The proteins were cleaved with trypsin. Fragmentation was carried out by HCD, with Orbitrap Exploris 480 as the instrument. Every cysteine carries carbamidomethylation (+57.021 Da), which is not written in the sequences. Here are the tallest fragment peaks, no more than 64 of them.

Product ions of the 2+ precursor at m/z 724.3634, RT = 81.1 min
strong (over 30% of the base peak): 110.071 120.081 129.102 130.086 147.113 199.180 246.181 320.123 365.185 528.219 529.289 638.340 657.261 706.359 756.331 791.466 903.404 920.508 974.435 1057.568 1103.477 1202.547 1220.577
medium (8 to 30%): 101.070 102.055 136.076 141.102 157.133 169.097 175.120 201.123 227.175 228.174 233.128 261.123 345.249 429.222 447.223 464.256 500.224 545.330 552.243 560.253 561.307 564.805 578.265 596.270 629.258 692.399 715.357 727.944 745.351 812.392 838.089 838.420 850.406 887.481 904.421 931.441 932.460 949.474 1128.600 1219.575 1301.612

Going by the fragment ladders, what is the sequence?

The precursor m/z of 724.3634 at charge 2+ translates to a neutral mass of 1446.712 Da.

y ladder (C-terminus first), start = water + proton (19.018):
y1 147.113: +128.095 = K
y2 246.181: +99.068 = V
y3 345.249: +99.068 = V
y5 545.330: +200.081 = possibly A + E
y6 692.399: +147.069 = F
y7 791.466: +99.067 = V
y8 920.508: +129.042 = E
y9 1057.568: +137.060 = H
y10 1128.600: +71.032 = A
MH+ - last y ion: 319.12 = an unresolved gap

b ladder from the N-terminus, baseline proton = 1.007:
b? 320.123: +319.116 = an unresolved gap
b? 528.219: +208.096 = possibly A + H
b? 657.261: +129.042 = E
b? 756.331: +99.070 = V
b? 903.404: +147.073 = F
b? 974.435: +71.031 = A
b? 1103.477: +129.042 = E
b? 1202.547: +99.070 = V
b? 1301.612: +99.065 = V
Whole peptide (MH+, less water) minus the last b ion: 128.10 = K

Combined: <319.116>AHEVFAEVVK. These steps give only the mass of each gap.

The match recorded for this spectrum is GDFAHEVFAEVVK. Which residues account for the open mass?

319.116 Da is GDF, whose residues add up to 319.117.
Whole peptide: calculated 1446.714 Da, measured 1446.712.

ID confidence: 0.99
What each peak is: {"imm E": 102.055, "imm H": 110.071, "imm F": 120.081, "y1-18": 129.102, "y1-17": 130.086, "y1": 147.113, "y2": 246.181, "b3": 320.123, "y3": 345.249, "internal EVFA": 447.223, "a5": 500.224, "b5": 528.219, "y9^2": 529.289, "y5": 545.330, "b10^2": 552.243, "y10^2": 564.805, "y11^2": 638.340, "b6": 657.261, "y6": 692.399, "precursor-18^2": 715.357, "b7": 756.331, "y7": 791.466, "b8": 903.404, "y8": 920.508, "b9": 974.435, "y9": 1057.568, "b10": 1103.477, "y10": 1128.600, "b11": 1202.547, "b12": 1301.612}